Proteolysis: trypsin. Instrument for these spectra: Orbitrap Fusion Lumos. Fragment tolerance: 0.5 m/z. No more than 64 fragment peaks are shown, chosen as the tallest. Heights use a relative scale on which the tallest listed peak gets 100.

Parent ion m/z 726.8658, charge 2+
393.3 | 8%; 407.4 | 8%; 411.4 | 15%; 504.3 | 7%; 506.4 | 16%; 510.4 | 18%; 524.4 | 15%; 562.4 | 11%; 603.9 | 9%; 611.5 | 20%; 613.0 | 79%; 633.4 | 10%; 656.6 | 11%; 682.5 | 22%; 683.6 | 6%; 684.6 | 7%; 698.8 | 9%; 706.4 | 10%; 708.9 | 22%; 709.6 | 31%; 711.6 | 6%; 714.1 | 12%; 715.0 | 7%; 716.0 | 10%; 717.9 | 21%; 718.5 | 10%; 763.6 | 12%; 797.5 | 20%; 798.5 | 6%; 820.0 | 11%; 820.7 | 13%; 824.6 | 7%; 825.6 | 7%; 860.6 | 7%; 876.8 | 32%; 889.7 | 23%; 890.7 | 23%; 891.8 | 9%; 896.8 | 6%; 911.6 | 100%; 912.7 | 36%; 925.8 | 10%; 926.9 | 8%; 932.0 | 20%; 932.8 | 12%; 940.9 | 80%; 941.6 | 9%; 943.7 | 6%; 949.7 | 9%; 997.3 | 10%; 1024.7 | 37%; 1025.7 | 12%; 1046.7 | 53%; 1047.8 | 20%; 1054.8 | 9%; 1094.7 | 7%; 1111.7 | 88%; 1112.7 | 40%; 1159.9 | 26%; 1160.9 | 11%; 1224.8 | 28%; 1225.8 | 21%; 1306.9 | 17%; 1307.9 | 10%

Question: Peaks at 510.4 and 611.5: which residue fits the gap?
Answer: For a gap of 101.1, the match is threonine (T), with residue mass 101.0.

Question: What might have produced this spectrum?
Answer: EVISLNDATFTDK
Confidence: 0.99

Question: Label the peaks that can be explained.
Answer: 411.4 (b4-H2O), 510.4 (y4), 611.5 (y5), 613.0 (y11++), 656.6 (b6), 682.5 (y6), 683.6 (y6 M+1), 797.5 (y7), 798.5 (y7 M+1), 824.6 (b8-H2O), 911.6 (y8), 912.7 (y8 M+1), 943.7 (b9), 1024.7 (y9), 1025.7 (y9 M+1), 1094.7 (y10-NH3), 1111.7 (y10), 1112.7 (y10 M+1), 1224.8 (y11), 1225.8 (y11 M+1), 1306.9 (b12 or y12-NH3)